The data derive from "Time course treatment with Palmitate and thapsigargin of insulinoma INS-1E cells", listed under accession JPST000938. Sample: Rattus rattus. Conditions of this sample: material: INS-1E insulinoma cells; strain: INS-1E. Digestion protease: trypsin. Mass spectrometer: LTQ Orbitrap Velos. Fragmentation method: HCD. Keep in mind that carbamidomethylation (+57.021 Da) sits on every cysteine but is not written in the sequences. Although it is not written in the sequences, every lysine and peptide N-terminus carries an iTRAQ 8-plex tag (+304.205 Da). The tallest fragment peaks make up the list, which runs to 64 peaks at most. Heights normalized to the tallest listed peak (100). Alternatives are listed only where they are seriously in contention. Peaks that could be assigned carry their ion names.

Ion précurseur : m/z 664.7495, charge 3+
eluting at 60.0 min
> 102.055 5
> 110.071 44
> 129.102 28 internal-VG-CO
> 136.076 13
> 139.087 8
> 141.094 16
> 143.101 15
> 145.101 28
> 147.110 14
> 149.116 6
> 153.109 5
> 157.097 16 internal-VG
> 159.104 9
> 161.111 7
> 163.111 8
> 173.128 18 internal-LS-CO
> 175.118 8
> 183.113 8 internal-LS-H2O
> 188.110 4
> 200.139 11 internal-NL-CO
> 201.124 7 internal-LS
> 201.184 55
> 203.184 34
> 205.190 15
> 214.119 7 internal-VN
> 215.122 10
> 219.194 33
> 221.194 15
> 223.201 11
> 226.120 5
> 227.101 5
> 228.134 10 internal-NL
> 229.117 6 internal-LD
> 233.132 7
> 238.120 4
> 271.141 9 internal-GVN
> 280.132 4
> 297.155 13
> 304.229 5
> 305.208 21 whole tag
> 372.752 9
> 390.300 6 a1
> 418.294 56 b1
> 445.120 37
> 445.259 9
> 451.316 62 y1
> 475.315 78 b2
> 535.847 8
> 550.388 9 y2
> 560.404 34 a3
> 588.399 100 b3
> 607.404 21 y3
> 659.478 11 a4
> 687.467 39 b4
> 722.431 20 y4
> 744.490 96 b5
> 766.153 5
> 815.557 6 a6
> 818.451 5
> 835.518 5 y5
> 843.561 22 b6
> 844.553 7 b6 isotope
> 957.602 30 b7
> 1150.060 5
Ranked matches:
1) LGLVGVNLSLDGVK, probability 99%
Molecular formula: C76[13C]14H158N22[15N]2O25; Matched intensity: 61%; Bonds covered: 12 of 13; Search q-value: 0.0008; Order taken from the database: L8-S9